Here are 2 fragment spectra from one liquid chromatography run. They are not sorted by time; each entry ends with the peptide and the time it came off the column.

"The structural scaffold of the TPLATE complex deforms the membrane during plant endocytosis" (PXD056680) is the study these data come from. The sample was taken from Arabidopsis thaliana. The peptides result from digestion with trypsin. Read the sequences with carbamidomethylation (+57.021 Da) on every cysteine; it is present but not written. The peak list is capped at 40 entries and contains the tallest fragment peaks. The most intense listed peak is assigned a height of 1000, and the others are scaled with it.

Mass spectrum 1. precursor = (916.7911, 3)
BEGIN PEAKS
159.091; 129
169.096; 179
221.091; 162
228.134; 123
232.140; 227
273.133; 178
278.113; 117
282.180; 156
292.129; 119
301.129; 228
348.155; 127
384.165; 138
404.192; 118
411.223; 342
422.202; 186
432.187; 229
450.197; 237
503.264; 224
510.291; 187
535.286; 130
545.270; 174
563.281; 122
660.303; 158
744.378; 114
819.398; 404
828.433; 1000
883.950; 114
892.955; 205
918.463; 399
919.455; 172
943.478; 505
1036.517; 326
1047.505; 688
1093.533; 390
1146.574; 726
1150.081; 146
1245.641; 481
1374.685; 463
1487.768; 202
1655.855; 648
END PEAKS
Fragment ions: y4 = 503.26, y6 = 819.40, y7 = 918.46, y8 = 1047.51, y9 = 1146.57, y10 = 1245.64, y12 = 1487.77, y14 = 1655.86, y14++ = 828.43, y15++ = 892.96, y16++ = 943.48, y17++ = 1036.52, y18++ = 1093.53, y19++ = 1150.08, b5 = 450.20, b6 = 563.28, y15-H2O++ = 883.95, b5-H2O = 432.19, b6-H2O = 545.27, b7-NH3 = 660.30, a5 = 422.20, a6 = 535.29, internal PA = 169.10, internal GY = 221.09, internal LN = 228.13, internal NW-CO = 273.13, internal GYG = 278.11, internal PAL = 282.18, internal YGA = 292.13, internal NW = 301.13, internal EPAL = 411.22, internal PALEV = 510.29, imm(W) = 159.09
Peptide call: TGYGALNWTEPALEVVEVCRPCVK
Certainty: 0.99
RT (min): 133.4

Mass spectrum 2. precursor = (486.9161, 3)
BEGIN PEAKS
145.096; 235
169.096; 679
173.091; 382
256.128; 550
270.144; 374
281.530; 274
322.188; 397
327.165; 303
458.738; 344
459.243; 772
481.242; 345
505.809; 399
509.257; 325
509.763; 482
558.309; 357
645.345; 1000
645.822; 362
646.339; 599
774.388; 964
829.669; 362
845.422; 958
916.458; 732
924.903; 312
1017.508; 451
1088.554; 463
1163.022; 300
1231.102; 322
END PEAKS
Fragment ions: y2 = 322.19, y3 = 459.24, y4 = 558.31, y5 = 645.35, y6 = 774.39, y7 = 845.42, y8 = 916.46, y8++ = 458.74, y9 = 1017.51, y9++ = 509.26, y10 = 1088.55, y12++ = 645.82, b2 = 169.10, b3 = 270.14, precursor-NH3+++ = 481.24, internal AT-CO = 145.10, internal AT = 173.09
Peptide call: PATTATAAESVHFR
Certainty: 0.99
RT (min): 36.7